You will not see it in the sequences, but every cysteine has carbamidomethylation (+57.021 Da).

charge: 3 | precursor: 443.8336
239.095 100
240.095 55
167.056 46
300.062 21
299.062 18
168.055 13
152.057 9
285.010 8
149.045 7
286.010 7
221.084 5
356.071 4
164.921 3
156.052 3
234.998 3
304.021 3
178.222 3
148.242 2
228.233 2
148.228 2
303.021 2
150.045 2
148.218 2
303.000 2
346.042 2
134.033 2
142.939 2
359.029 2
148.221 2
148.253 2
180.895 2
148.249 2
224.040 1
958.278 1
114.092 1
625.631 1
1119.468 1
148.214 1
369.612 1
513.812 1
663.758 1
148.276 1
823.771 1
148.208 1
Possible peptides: unknown

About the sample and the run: The sample was sourced from Mus musculus. Recorded for this sample: strain: C57BL/6J; material: pancreatic islets.